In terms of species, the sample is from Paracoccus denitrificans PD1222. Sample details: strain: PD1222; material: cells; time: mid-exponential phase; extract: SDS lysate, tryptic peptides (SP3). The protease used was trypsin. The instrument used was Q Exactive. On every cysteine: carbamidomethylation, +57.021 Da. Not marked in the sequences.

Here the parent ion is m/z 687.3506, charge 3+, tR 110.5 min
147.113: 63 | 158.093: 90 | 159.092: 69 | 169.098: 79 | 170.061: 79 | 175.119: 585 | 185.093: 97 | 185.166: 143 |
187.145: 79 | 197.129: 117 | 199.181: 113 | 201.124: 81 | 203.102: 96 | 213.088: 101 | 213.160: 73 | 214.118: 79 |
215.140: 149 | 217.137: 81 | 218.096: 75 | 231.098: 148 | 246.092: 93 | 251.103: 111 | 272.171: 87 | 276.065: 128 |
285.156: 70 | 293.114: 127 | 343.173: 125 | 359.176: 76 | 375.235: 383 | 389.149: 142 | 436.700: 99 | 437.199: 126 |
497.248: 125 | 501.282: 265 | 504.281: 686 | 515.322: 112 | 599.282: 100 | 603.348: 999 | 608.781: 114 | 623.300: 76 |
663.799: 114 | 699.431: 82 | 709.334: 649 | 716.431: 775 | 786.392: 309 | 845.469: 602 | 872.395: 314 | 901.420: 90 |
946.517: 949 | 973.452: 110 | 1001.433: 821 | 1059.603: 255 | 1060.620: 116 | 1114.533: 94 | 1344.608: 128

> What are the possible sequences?
DRAPGPDYELTELVESIR, 0.99

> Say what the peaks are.
158.093,y1-NH3
169.098,int AP
175.119,y1
185.093,int PD-CO
185.166,int LV-CO
187.145,int LT-CO
197.129,int LT-H2O
201.124,int SI
203.102,int TE-CO
213.088,int PD
213.160,int LV
215.140,int LT
231.098,int TE
293.114,int YE
343.173,b3
375.235,y3
436.700,b8++
497.248,b5
504.281,y4
599.282,b11-H2O++
603.348,y5
663.799,b12-H2O++
709.334,b7
716.431,y6
845.469,y7
872.395,b8
946.517,y8
1001.433,b9
1059.603,y9
1344.608,b12

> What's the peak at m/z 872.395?
m/z 872.395: b8, the first 8 residues (DRAPGPDY), charge 1+.

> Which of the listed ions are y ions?
y1, y3, y4, y5, y6, y7, y8 and y9.

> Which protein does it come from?
Replication protein, putative (Pden_2912, A1B652), residues 96 to 113.